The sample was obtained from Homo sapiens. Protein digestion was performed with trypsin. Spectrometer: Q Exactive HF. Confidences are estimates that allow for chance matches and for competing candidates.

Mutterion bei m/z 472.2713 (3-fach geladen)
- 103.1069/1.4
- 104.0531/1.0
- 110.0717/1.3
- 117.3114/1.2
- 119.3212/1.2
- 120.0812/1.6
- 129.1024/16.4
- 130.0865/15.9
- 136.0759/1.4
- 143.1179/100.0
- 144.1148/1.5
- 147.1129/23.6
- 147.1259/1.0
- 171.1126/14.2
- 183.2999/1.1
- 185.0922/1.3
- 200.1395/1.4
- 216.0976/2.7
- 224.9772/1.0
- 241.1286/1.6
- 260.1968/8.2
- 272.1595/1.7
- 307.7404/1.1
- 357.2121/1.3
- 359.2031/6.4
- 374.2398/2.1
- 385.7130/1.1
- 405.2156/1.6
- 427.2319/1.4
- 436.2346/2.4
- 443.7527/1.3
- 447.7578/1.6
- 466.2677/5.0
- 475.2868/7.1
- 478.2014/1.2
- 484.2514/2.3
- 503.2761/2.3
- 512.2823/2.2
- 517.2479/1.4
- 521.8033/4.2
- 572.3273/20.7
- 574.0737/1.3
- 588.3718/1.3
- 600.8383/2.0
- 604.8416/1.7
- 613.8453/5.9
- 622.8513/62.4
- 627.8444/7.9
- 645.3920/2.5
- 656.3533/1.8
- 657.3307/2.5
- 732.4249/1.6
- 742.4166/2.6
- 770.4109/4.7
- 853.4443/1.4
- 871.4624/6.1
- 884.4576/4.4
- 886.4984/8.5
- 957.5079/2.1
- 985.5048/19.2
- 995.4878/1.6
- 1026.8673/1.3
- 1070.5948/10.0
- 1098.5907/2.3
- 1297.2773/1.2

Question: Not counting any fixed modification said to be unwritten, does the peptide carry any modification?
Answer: No modification to report.

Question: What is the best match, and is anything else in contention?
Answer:
1. GLTTRPGSGLTNIK - 0.99

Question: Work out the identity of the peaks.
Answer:
- y1 +K, 147.1129
- y2 +I, 260.1968
- y3 +N, 374.2398
- y4 +T, 475.2868
- y5 +L, 588.3718
- y6 +G, 645.3920
- y7 +S, 732.4249
- y9 +PG, 886.4984
- y9++, 443.7527
- y10++ +R, 521.8033
- y11++ +T, 572.3273
- y12++ +T, 622.8513
- b2 +GL, 171.1126
- b3 +T, 272.1595
- b8, 770.4109
- b8++, 385.7130
- y1-H2O, 129.1024
- y1-NH3, 130.0865
- y3-NH3, 357.2121
- y12-H2O++, 613.8453
- b5-NH3, 512.2823
- b9-H2O++, 405.2156
- a2, 143.1179
- a8, 742.4166
- prec-H2O+++, 466.2677
- int TN, 216.0976
- int TTR, 359.2031